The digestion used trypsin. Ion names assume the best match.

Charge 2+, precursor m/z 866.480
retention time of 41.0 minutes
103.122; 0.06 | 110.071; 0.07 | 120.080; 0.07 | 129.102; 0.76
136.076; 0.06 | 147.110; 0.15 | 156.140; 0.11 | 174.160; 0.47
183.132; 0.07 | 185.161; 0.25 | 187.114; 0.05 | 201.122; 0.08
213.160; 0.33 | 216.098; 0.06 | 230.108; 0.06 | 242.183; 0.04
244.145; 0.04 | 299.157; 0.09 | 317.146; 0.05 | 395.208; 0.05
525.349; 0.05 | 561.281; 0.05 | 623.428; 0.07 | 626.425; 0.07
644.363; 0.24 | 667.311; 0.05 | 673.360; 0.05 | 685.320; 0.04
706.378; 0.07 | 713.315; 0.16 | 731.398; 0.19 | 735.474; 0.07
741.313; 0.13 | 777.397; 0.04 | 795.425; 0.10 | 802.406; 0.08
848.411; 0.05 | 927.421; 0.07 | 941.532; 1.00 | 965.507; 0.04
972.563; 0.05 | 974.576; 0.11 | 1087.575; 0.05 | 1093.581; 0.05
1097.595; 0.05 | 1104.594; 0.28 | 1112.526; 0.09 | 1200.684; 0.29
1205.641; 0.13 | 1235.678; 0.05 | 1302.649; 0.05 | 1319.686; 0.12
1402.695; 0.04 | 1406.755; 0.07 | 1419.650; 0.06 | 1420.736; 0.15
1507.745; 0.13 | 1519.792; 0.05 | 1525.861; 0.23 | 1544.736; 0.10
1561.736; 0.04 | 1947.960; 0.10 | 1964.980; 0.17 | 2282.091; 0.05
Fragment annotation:
y1+	147.110
y6+	644.363
y7+	731.398
y9+	941.532
y10+	1104.594
y11+	1205.641
y12+	1319.686
y13+	1420.736
y14+	1519.792
b2+	213.160
y1-H2O+	129.102
y2-NH3+	201.122
y10-NH3+	1087.575
y12-NH3+	1302.649
internal TNT	317.146
imm(Y)	136.076
Match: IVVTNTYPISPESIAK (confidence 0.99)
Chemical formula: C79H130N18O25 | Calculated mass: 1730.9455 Da | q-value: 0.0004